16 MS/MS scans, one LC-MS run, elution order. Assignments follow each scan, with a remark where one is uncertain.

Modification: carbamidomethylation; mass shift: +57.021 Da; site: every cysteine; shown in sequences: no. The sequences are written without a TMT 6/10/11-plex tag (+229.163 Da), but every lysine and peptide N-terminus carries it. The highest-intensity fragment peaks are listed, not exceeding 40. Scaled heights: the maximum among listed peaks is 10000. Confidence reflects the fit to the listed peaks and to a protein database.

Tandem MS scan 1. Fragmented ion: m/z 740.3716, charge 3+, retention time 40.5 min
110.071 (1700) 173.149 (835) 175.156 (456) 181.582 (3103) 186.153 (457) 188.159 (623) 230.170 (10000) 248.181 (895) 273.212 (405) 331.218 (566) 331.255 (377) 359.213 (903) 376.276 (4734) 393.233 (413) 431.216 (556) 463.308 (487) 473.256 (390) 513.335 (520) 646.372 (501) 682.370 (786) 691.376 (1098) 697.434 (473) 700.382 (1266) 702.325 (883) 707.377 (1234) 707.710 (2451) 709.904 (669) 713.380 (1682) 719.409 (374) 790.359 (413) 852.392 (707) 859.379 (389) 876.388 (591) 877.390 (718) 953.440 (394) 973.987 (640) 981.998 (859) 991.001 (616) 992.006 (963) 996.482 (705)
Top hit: ENNDSSIQSIRS[+79.9663]NSK selected as M+2 - medium; or ENNDSSIQS[+79.9663]IRSNSK selected as M+2 - very low; or ENNDSSIQSIRSNS[+79.9663]K selected as M+2 - very low
Positional isomers that this scan does not fully resolve.
Protein: Coronin (PF3D7_1251200, Q8I4S2); Location: 525-539
Annotated peaks, taking the likeliest candidate: whole tag 230.170 | a1 331.218 | b1 359.213 | y1 376.276 | y2 463.308 | b2 473.256 | y4-98 646.372 | b4 702.325 | b6 876.388 | b6 isotope 877.390

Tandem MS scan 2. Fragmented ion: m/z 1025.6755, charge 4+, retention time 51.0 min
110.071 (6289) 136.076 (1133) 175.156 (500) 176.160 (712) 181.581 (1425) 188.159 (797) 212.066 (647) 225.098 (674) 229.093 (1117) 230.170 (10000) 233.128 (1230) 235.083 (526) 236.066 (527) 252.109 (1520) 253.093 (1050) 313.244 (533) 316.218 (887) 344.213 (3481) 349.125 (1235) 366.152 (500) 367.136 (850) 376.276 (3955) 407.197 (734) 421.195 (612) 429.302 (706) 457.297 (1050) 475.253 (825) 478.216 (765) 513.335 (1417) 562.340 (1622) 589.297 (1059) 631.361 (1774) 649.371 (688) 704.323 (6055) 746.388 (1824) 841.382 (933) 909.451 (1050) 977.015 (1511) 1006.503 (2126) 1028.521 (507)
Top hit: NMNDHNNTNDHNNINDHNNNMDYPYDS[+79.9663]GEK selected as M+1 - fairly high
Matched intensity: 77%; Protein: CLP1 P-loop domain-containing protein, putative (PF3D7_0303100, O77314); Location: 1204-1233
Annotated peaks: immonium H 110.071 | immonium Y 136.076 | internal DH-28 225.098 | internal NN 229.093 | whole tag 230.170 | internal HN 252.109 | internal DH 253.093 | a1 316.218 | b1 344.213 | internal HNN 366.152 | internal NDH 367.136 | y1 376.276 | b5^2 421.195 | b2 475.253 | b6^2 478.216 | y3 562.340 | b3 589.297 | y4-98 631.361 | b4 704.323 | y5-98 746.388 | b5 841.382 | y6-98 909.451 | y7-98 1006.503

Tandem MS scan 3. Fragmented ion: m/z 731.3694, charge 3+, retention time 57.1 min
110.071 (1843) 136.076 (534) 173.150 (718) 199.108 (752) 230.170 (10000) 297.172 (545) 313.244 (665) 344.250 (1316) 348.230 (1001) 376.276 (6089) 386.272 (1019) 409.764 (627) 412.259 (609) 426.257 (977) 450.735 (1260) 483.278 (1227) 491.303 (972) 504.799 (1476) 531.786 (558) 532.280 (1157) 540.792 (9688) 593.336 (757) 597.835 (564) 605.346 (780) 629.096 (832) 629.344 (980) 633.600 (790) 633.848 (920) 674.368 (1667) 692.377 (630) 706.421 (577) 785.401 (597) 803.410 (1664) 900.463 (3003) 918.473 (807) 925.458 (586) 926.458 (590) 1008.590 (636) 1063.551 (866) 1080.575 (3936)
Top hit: RHSLQNDLPES[+79.9663]NDK selected as M+1 - high
Matched intensity: 76%; Protein: C2 domain-containing protein (PF3D7_0208100.1, O96168); Location: 972-985
Annotated peaks: immonium H 110.071 | whole tag 230.170 | b3-17^2 297.172 | y1 376.276 | b1 386.272 | b5^2 426.257 | y6-98^2 450.735 | b6^2 483.278 | y2 491.303 | b7-18^2 531.786 | b7-17^2 532.280 | b7^2 540.792 | b3-17 593.336 | y3 605.346 | y4-98 674.368 | b4-17 706.421 | y5-98 803.410 | y6-98 900.463 | b7-17 1063.551 | b7 1080.575

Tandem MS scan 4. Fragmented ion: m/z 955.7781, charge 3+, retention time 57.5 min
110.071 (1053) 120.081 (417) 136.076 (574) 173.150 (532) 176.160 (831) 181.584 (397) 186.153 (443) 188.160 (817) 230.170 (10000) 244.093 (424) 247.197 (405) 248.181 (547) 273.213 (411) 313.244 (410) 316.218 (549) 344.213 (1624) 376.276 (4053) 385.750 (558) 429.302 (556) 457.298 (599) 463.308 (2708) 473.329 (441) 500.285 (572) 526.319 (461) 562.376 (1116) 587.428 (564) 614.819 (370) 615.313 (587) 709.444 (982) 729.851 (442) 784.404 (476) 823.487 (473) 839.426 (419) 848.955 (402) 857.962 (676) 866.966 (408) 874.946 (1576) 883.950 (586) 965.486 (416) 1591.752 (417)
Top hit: KNS[+79.9663]NDN[+0.9840]DNDNENENFVSK - low; or KNS[+79.9663]NDNDN[+0.9840]DNENENFVSK - very low
Annotated peaks, taking the likeliest candidate: immonium F 120.081 | whole tag 230.170 | y1 376.276 | b3-98^2 385.750 | y2 463.308 | b5-98^2 500.285 | y3 562.376 | b1 587.428 | b7-98^2 615.313 | y4 709.444 | b9-98^2 729.851 | y5 823.487 | b4-17 965.486

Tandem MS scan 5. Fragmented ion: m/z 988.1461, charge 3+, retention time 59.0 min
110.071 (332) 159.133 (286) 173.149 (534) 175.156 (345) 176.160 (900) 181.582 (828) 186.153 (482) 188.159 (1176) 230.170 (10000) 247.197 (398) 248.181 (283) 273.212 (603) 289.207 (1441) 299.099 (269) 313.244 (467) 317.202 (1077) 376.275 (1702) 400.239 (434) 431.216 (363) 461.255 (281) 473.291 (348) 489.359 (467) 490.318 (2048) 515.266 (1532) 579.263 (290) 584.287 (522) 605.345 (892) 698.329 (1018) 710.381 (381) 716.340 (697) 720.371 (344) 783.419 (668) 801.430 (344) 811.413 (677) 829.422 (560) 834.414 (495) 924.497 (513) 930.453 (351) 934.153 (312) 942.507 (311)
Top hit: SM[+15.9949]DS[+79.9663]NIIINNDNNKNDDNK selected as M+1 - fairly high
Matched intensity: 60%; Protein: Phosphoinositide-binding protein, putative (PF3D7_0720700, Q8IBP4); Location: 953-971
Annotated peaks: whole tag 230.170 | a1 289.207 | b1 317.202 | y1 376.275 | b2-64 400.239 | y2-17 473.291 | y2 490.318 | b3-64 515.266 | b3 579.263 | y3 605.345 | y8^2 710.381 | y4 720.371 | y5 834.414

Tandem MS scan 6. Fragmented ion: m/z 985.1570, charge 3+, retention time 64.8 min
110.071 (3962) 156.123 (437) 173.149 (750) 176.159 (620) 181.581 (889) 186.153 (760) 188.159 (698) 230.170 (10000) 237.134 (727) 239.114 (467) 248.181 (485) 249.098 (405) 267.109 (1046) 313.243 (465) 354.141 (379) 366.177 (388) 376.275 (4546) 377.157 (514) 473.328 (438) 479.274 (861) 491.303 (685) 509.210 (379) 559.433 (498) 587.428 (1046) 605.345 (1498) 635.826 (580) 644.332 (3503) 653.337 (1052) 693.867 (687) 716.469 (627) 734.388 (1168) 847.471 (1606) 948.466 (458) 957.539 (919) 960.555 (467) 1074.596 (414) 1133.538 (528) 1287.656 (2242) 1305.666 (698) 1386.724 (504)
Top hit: KEGS[+79.9663]DNTDVHEQNILENDK selected as M+1 - high
Matched intensity: 80%; Protein: GTPase-activating protein, putative (PF3D7_0907200, Q8I379); Location: 43-61
Annotated peaks: immonium H 110.071 | whole tag 230.170 | internal VH 237.134 | internal HE-28 239.114 | internal HE-18 249.098 | internal HE 267.109 | internal VHE 366.177 | y1 376.275 | b5-98^2 479.274 | y2 491.303 | internal HEQN 509.210 | a1 559.433 | b1 587.428 | y3 605.345 | b8-98^2 644.332 | b9-98^2 693.867 | b2 716.469 | y4 734.388 | y5 847.471 | b5-98 957.539 | y6 960.555 | y7 1074.596 | b8-98 1287.656 | b9-98 1386.724

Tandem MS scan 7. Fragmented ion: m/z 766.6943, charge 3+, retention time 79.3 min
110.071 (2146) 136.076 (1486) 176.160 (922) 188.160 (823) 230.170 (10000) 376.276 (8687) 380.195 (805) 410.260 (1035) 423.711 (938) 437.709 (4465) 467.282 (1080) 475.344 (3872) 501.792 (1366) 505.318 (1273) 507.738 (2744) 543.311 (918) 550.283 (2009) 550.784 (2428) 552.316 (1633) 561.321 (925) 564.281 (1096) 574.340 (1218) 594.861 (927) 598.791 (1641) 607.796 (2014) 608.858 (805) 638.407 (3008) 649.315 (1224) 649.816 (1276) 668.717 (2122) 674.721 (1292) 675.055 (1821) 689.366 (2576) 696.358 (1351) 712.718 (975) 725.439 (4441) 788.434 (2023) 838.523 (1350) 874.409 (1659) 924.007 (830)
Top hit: KYS[+79.9663]NS[+79.9663]TIVDS[+79.9663]EK - low; or KYS[+79.9663]NST[+79.9663]IVDS[+79.9663]EK - low
Positional isomers that this scan does not fully resolve.
Protein: Inner membrane complex protein 1f, putative (PF3D7_1351700, A0A5K1K988); Location: 1065-1076
Annotated peaks, taking the likeliest candidate: immonium Y 136.076 | whole tag 230.170 | y1 376.276 | b3-98^2 410.260 | b4-98^2 467.282 | y7-98^2 501.792 | y2 505.318 | y7^2 550.784 | y3-98 574.340 | y4-98 689.366 | y5-98 788.434

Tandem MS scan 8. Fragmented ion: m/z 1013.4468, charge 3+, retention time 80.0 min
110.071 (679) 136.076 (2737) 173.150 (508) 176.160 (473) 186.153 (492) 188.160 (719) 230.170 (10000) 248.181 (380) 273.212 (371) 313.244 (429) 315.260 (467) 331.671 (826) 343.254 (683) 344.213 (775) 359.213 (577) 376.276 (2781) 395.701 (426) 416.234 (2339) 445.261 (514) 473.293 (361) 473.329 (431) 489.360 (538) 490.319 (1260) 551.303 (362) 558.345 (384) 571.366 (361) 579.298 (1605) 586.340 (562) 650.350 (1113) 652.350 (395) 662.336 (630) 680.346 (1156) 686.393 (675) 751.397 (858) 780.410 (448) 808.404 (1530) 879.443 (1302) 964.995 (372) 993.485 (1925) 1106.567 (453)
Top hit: ADYTQANLYNSEDYSNQT[+79.9663]CNK selected as M+1 - medium; or ADYTQANLY[+79.9663]NSEDYSNQ[+0.9840]TCNK - very low; or ADYTQANLY[+79.9663]NSEDYSN[+0.9840]QTCNK - very low
Protein: Alpha/beta-hydrolase, putative (PF3D7_1328500, A0A5K1K859); Location: 897-917
Annotated peaks, taking the likeliest candidate: immonium Y 136.076 | whole tag 230.170 | a1 273.212 | y1 376.276 | b2 416.234 | y2-17 473.293 | y2 490.319 | a3 551.303 | b3 579.298 | y3 650.350 | a4 652.350 | b4-18 662.336 | b4 680.346 | a5 780.410 | b5 808.404 | b6 879.443 | b7 993.485 | b8 1106.567

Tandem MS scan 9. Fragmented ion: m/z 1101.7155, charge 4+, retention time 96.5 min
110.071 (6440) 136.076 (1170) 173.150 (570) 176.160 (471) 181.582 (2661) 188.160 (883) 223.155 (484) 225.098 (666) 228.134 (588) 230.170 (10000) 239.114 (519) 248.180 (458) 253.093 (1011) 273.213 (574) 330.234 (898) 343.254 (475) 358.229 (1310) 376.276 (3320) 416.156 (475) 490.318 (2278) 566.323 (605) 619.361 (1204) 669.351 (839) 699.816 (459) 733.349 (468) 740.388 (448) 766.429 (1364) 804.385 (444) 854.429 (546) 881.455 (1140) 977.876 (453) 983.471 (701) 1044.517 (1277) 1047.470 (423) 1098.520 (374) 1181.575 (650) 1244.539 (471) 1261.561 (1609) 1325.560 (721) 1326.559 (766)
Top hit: QM[+15.9949]NNANEYDHININYDS[+79.9663]NDECLETHYDFENK - low; or QM[+15.9949]NNANEYDHININYDSNDECLET[+79.9663]HYDFENK - very low; or QM[+15.9949]NNANEYDHININY[+79.9663]DSNDECLETHYDFENK - very low
Positional isomers that this scan does not fully resolve.
Protein: SNARE associated Golgi protein, putative (PF3D7_1365700, Q8ID52); Location: 102-132
Annotated peaks, taking the likeliest candidate: immonium H 110.071 | immonium Y 136.076 | internal DH-28 225.098 | internal IN 228.134 | whole tag 230.170 | internal TH 239.114 | internal DH 253.093 | a1 330.234 | b1 358.229 | y1 376.276 | internal YDH 416.156 | y2 490.318 | y3 619.361 | b4-64 669.351 | b4 733.349 | b5-64 740.388 | y4 766.429 | b5 804.385 | b6-64 854.429 | y5 881.455 | b7-64 983.471 | y6 1044.517 | b7 1047.470 | y7 1181.575 | b9-64 1261.561 | b9 1325.560 | b9 isotope 1326.559

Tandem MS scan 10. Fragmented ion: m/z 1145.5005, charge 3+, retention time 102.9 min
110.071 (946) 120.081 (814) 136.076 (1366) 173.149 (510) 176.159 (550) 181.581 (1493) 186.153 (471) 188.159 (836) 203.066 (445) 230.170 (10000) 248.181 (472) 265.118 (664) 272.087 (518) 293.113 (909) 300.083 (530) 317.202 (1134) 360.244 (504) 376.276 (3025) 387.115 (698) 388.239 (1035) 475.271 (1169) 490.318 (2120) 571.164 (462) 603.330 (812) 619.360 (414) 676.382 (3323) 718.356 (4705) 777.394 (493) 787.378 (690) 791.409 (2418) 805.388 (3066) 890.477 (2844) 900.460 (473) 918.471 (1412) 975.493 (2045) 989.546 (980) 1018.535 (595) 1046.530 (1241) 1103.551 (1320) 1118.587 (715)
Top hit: SASQDSLGAGFS[+79.9663]DSDSDSEYEVVDGENK selected as M+1 - very low; or SASQDSLGAGFSDS[+79.9663]DSDSEYEVVDGENK selected as M+1 - very low; or SASQDSLGAGFSDSDSDS[+79.9663]EYEVVDGENK selected as M+1 - very low; or SASQDSLGAGFSDSDS[+79.9663]DSEYEVVDGENK selected as M+1 - very low
Positional isomers that this scan does not fully resolve.
Protein: Rhoptry neck protein 2 (PF3D7_1452000, Q8IKV6); Location: 764-791
Annotated peaks, taking the likeliest candidate: immonium F 120.081 | immonium Y 136.076 | internal DS 203.066 | whole tag 230.170 | internal EY-28 265.118 | internal EY 293.113 | b1 317.202 | a2 360.244 | y1 376.276 | b2 388.239 | b3 475.271 | y2 490.318 | b4 603.330 | y3 619.360 | y4 676.382 | b5 718.356 | a6 777.394 | b6-18 787.378 | y5 791.409 | b6 805.388 | y6 890.477 | b7-18 900.460 | b7 918.471 | b8 975.493 | y7 989.546 | a9 1018.535 | b9 1046.530 | b10 1103.551 | y8 1118.587

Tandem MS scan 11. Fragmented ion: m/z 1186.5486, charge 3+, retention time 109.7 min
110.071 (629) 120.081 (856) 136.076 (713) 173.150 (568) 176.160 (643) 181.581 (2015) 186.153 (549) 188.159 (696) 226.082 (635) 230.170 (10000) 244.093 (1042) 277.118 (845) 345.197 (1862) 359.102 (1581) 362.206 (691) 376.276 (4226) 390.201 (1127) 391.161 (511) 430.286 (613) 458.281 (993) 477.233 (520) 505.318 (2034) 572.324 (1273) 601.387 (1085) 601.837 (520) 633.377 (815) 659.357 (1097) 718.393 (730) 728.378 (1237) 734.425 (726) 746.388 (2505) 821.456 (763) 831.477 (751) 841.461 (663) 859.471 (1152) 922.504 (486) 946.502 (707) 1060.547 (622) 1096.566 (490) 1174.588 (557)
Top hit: DINSSISNNS[+79.9663]EEINEFEIDSSTSTQEK selected as M+2 - fairly high; or DINSSISNNSEEINEFEIDS[+79.9663]STSTQEK selected as M+2 - very low
Positional isomers that this scan does not fully resolve.
Matched intensity: 79%; Protein: ethanolamine-phosphate cytidylyltransferase (PF3D7_1347700, Q8IDM2); Location: 101-127
Annotated peaks, taking the likeliest candidate: immonium F 120.081 | internal NE-18 226.082 | whole tag 230.170 | internal NE 244.093 | internal EF 277.118 | b1 345.197 | y1 376.276 | internal FEI 390.201 | internal NEF 391.161 | a2 430.286 | b2 458.281 | y2 505.318 | b3 572.324 | y3 633.377 | b4 659.357 | a5 718.393 | b5-18 728.378 | y4 734.425 | b5 746.388 | y5 821.456 | a6 831.477 | b6-18 841.461 | b6 859.471 | y6 922.504 | b7 946.502 | b8 1060.547 | y8 1096.566 | b9 1174.588

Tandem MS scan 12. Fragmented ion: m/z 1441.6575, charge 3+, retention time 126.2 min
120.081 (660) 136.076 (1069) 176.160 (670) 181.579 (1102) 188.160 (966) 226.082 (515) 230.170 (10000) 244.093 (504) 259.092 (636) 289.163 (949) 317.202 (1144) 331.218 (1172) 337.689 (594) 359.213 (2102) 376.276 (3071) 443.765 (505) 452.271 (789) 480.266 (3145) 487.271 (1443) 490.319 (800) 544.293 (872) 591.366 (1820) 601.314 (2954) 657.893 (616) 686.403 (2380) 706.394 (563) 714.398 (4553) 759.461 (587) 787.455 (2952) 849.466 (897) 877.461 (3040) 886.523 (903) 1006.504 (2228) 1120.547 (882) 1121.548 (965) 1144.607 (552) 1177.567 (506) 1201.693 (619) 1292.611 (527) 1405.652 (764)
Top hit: EQGGLYENGNNIEIVGEENIES[+79.9663]DIS[+79.9663]S[+79.9663]KDTNK - medium
Annotated peaks: immonium Y 136.076 | internal EN-18 226.082 | whole tag 230.170 | internal EN 244.093 | internal EE 259.092 | a1 331.218 | b1 359.213 | y1 376.276 | b2 487.271 | y2 490.319 | b3 544.293 | y3 591.366 | b4 601.314 | a5 686.403 | y4 706.394 | b5 714.398 | a6 849.466 | b6 877.461 | b7 1006.504 | b8 1120.547 | b8 isotope 1121.548 | b9 1177.567 | b11 1405.652

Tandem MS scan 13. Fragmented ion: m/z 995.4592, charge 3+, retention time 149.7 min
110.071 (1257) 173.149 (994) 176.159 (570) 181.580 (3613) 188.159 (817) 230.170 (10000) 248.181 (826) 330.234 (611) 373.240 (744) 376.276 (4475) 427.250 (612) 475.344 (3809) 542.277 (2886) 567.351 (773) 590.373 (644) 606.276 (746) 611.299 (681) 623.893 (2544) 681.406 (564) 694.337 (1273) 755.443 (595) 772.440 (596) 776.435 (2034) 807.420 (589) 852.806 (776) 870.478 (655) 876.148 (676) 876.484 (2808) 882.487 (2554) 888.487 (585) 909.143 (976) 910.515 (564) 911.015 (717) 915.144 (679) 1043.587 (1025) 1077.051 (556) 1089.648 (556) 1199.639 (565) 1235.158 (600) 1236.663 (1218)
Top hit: M[+15.9949]NDS[+79.9663]T[+79.9663]IES[+79.9663]IFDIKGEDVK - fairly high
Matched intensity: 53%; Protein: Tetratricopeptide repeat protein, putative (PF3D7_1241900, Q8I510); Location: 203-220
Annotated peaks: whole tag 230.170 | y1 376.276 | b2-64 427.250 | y2 475.344 | b3-64 542.277 | y6^2 567.351 | y3 590.373 | b3 606.276 | y7^2 623.893 | y8^2 681.406 | y5 776.435 | y12-98^2 910.515 | y12-98^2 isotope 911.015

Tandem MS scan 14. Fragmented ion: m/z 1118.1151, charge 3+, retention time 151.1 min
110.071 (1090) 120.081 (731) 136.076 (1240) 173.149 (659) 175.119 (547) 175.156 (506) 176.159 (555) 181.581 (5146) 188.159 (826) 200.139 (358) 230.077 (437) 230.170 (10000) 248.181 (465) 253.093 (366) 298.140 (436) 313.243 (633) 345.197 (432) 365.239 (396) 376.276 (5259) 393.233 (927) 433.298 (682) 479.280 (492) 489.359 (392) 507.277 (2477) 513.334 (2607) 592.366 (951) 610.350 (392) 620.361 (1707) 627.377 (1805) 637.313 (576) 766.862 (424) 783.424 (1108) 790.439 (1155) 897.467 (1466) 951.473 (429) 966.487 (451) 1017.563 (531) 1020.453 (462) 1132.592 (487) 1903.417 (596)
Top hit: YNIYNS[+79.9663]S[+79.9663]TS[+79.9663]PDNS[+79.9663]DIDNLYNHK - very low; or YNIYNS[+79.9663]S[+79.9663]T[+79.9663]S[+79.9663]PDNSDIDNLYNHK - very low; or YNIYNS[+79.9663]ST[+79.9663]S[+79.9663]PDNS[+79.9663]DIDNLYNHK - very low; or YNIYNSS[+79.9663]T[+79.9663]S[+79.9663]PDNS[+79.9663]DIDNLYNHK - very low
Positional isomers that this scan does not fully resolve.
Protein: RNA helicase (PF3D7_1364300, A0A5K1K9B8); Location: 114-135
Annotated peaks, taking the likeliest candidate: immonium H 110.071 | immonium Y 136.076 | internal DN 230.077 | whole tag 230.170 | a1 365.239 | y1 376.276 | b1 393.233 | a2 479.280 | b2 507.277 | y2 513.334 | a3 592.366 | y3-17 610.350 | b3 620.361 | y3 627.377 | b4 783.424 | y4 790.439 | b5 897.467 | b6-98 966.487 | y6 1017.563 | y7 1132.592

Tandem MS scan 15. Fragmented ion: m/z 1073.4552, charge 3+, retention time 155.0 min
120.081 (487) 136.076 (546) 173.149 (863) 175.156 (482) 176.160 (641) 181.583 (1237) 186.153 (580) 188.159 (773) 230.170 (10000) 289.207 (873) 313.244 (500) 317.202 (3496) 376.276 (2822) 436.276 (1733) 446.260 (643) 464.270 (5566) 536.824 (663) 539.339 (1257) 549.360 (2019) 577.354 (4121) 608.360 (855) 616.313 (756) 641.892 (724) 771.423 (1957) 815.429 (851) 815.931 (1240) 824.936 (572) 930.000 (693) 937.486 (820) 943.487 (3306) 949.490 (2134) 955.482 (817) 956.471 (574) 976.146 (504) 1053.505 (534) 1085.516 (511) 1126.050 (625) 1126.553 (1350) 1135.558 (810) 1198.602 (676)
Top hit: SFIPS[+79.9663]EKSES[+79.9663]DIES[+79.9663]DYS[+79.9663]YK - very low; or SFIPS[+79.9663]EKS[+79.9663]ESDIES[+79.9663]DYS[+79.9663]YK - very low; or SFIPS[+79.9663]EKS[+79.9663]ES[+79.9663]DIESDYS[+79.9663]YK - very low; or SFIPSEKS[+79.9663]ES[+79.9663]DIES[+79.9663]DYS[+79.9663]YK - very low
Positional isomers that this scan does not fully resolve.
Protein: Uncharacterized protein (PF3D7_1104300, Q8IIV9); Location: 619-637
Annotated peaks, taking the likeliest candidate: immonium F 120.081 | immonium Y 136.076 | whole tag 230.170 | a1 289.207 | b1 317.202 | y1 376.276 | a2 436.276 | b2-18 446.260 | b2 464.270 | y2 539.339 | a3 549.360 | b3 577.354 | y3-98 608.360 | y4-98 771.423

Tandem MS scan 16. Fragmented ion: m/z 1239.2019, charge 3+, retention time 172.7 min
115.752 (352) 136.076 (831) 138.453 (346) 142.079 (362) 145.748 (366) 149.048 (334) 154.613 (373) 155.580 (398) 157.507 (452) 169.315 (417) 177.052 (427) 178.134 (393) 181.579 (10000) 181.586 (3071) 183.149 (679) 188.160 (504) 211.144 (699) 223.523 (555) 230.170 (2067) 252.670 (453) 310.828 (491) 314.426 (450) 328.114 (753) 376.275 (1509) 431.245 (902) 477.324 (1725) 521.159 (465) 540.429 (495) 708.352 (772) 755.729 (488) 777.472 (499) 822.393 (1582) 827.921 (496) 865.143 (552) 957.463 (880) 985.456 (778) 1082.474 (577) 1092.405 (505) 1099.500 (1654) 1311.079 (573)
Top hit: NSYNNYNVPIFPDDLDQT[+79.9663]S[+79.9663]EDNT[+79.9663]ITK - medium
Annotated peaks: immonium Y 136.076 | whole tag 230.170 | internal PDD 328.114 | y1 376.275 | b2 431.245 | y2 477.324 | b4 708.352 | b5 822.393 | a6 957.463 | b6 985.456 | b7-17 1082.474 | b7 1099.500

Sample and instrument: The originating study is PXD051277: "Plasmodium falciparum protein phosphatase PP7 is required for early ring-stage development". The sample originates from Plasmodium falciparum 3D7. Saponin-lysed schizont pellets, urea lysis, LysC/trypsin digestion, TMT10plex labelling and pooling, SMOAC (TiO2 then Fe-NTA) phosphopeptide enrichment, basic reversed-phase fractionation; Orbitrap Eclipse with HCD MS2 or SPS-MS3 acquisition. Sample conditions: strain: 3D7 DiCre PP7-HA:loxP; material: schizonts (saponin-lysed parasite pellet); medium: RPMI 1640 with Albumax II in human erythrocytes; extract: SMOAC phosphopeptide enrichment, basic reversed-phase fractionation; tmt channels: vehicle (DMSO) vs rapamycin-induced PP7 disruption, 5 each; fraction: fraction 4. Protease for the digest: trypsin. Fragmentation was carried out by HCD, with Orbitrap Eclipse as the instrument.